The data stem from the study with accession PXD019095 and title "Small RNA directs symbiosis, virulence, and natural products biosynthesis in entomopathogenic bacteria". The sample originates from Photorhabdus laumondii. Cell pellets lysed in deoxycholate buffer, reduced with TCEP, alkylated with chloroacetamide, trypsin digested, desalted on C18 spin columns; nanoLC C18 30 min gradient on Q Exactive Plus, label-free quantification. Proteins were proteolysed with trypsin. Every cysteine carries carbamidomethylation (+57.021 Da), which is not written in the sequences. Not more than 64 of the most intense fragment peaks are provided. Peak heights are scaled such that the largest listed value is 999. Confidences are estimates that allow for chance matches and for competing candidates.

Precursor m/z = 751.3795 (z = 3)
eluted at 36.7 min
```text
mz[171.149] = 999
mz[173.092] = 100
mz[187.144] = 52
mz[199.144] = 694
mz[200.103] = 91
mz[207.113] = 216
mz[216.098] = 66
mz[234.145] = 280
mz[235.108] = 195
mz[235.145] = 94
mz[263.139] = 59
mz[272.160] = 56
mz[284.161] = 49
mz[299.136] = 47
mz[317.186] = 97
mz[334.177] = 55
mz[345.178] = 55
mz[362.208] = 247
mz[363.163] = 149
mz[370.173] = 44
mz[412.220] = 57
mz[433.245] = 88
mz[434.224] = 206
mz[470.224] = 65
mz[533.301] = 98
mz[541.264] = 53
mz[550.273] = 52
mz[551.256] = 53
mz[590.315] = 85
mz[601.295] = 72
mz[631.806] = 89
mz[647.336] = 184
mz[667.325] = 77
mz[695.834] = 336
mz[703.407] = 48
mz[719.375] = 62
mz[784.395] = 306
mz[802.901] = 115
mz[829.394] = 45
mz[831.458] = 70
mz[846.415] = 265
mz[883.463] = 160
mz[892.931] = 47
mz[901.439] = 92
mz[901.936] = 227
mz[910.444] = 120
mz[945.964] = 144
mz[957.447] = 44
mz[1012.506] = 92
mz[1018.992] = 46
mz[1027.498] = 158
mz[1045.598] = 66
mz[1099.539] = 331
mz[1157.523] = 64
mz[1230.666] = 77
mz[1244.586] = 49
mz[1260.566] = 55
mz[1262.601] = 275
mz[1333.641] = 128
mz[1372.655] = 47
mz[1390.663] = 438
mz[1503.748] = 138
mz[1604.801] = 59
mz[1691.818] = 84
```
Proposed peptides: {"VVYAQSTLGAYSEVHNVAESK": 0.99}
Modifications: none | Bonds covered: 16 of 20 | Order not shown by the fragments: N16-V17, A18-E19, S20-K21
Ions assigned:
* 171.15 = a2
* 199.14 = b2
* 1390.66 = y13
* 695.83 = y13^2
* 1099.54 = y10
* 784.40 = y7
* 234.15 = y2
* 1262.60 = y11
* 846.42 = y16^2
* 362.21 = b3
* 901.94 = y17-17^2
* 207.11 = int YA-28
* 434.22 = y4
* 235.11 = int YA
* 647.34 = y6
* 883.46 = y8
* 1027.50 = y19^2
* 363.16 = int YAQ
* 945.96 = y18^2
* 1503.75 = y14
* 1333.64 = y12
* 910.44 = y17^2
* 802.90 = y15^2
* 173.09 = y3-18^2
* 235.15 = int VY-28
* 901.44 = b17-17^2
* 1012.51 = y9
* 200.10 = int AQ
* 631.81 = y11^2
* 433.25 = b4
* 1691.82 = y16
* 667.33 = y12^2
* 216.10 = int QS
* 263.14 = int VY
* 1604.80 = y15
* 272.16 = int TLG
* 345.18 = y3-18
* 334.18 = int VYA
* 541.26 = y10-18^2
* 550.27 = y10^2
* 1244.59 = y11-18
* 1372.66 = y13-18
* 1018.99 = y19-17^2